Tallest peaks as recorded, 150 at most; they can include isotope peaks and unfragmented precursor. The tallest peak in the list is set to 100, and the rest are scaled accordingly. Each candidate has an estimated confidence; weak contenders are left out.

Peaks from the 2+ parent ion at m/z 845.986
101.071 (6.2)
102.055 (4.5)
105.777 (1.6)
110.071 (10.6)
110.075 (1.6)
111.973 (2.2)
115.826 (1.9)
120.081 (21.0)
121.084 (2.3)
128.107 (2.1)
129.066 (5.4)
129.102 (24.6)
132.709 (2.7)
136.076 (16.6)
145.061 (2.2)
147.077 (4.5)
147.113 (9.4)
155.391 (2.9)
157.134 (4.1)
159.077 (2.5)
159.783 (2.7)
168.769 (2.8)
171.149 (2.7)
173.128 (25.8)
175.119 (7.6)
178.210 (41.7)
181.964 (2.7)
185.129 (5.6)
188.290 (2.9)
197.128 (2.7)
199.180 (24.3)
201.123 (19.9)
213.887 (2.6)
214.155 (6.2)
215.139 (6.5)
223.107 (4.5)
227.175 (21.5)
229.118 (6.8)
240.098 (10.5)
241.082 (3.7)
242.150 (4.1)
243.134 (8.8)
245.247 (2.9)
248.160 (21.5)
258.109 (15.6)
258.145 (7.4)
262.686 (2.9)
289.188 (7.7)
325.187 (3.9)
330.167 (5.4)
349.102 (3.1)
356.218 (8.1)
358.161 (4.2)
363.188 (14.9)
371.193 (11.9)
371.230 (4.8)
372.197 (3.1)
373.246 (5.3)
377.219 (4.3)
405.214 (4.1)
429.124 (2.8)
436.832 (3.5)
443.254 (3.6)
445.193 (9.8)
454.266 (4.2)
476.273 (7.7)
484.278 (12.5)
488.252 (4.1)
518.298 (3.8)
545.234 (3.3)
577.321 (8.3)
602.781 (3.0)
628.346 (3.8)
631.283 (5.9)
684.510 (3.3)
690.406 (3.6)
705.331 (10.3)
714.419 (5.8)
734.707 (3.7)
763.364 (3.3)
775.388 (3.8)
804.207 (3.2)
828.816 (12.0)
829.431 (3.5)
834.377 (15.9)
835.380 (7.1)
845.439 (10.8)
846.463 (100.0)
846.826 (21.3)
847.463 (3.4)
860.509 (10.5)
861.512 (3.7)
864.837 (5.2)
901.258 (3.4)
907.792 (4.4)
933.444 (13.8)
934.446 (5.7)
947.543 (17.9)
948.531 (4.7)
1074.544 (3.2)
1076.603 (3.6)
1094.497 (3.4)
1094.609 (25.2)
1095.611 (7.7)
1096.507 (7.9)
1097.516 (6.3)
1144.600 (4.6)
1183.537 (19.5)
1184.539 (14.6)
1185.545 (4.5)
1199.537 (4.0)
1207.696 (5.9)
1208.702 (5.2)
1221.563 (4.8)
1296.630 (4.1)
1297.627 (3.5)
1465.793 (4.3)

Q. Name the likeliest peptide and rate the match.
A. ILEQIFSGLLTLN(+0.98)TK (prob. 99%)

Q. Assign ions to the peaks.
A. 1094.609: y10 | 129.102: y1-H2O | 199.180: a2 | 248.160: y2 | 227.175: b2 | 120.081: F immonium | 947.543: y9 | 363.188: y3 | 484.278: b4 | 371.193: internal LEQ | 860.509: y8 | 147.113: y1 | 577.321: y5 | 356.218: b3 | 476.273: y4 | 1095.611: y10 isotope | 258.145: internal SGL | 101.071: Q immonium | 1207.696: y11 | 330.167: internal TLN(+0.98) | 1208.702: y11 isotope | 371.230: internal SGLL | 948.531: y9 isotope | 102.055: E immonium | 405.214: internal IFSG | 861.512: y8 isotope | 443.254: internal LTLN(+0.98) | 690.406: y6 | 1076.603: y10-H2O | 372.197: internal LEQ isotope | 121.084: F immonium isotope

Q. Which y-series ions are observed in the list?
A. y1, y2, y3, y4, y5, y6, y8, y9, y10 and y11.

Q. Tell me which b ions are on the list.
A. b2, b3 and b4.

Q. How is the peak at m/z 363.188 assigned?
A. The peak at m/z 363.188 is the ion y3, which here means the last 3 residues (NTK), charge 1+.